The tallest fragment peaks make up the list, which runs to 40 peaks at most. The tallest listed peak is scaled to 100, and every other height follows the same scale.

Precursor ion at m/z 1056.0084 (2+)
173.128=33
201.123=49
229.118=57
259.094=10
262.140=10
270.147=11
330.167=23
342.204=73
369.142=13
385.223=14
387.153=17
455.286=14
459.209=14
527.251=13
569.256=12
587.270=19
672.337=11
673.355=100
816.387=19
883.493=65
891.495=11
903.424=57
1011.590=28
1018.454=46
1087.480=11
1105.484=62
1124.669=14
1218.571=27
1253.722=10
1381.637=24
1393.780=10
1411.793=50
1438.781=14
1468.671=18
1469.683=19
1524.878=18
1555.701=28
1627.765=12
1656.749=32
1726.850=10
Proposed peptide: DLLLTSSYLSDSGSTGEHTK (0.99)
Modifications: none; Monoisotopic mass: 2110.0066 Da; Precursor mass error: -2.1 ppm; Explained intensity: 52%; Bond coverage: 13 of 19; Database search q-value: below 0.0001; From protein: Amino acid transporter heavy chain SLC3A2 (SLC3A2, P08195); Protein positions: 397-416; Protein's organism: Homo sapiens; Neutral mass: 2110.002 Da; Residues the ladder does not order: D1-L2, G13-S14, T15-E17, H18-K20
Assigned peaks: 201.123: a2 | 229.118: b2 | 342.204: b3 | 385.223: y3 | 455.286: b4 | 672.337: y6 | 816.387: y8 | 903.424: y9 | 1018.454: y10 | 1087.480: y11-18 | 1105.484: y11 | 1218.571: y12 | 1381.637: y13 | 1468.671: y14 | 1469.683: y14 M+1 | 1555.701: y15 | 1656.749: y16
Further peaks fit a co-eluting peptide: SIEEQLGTEIKPIPSNIDK [z=2] - 262.140: y2 | 330.167: b3 | 459.209: b4 | 587.270: b5 | 673.355: y6 | 883.493: y8 | 1011.590: y9 | 1253.722: y11 | 1411.793: y13 | 1524.878: y14

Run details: The origin of the sample is Homo sapiens. Experimental condition: material: retinal pigment epithelium, organelle-enriched fraction; clinical group: no AMD (Minnesota Grading System stage 1). Protease used: trypsin. These spectra were measured on Orbitrap Fusion Lumos.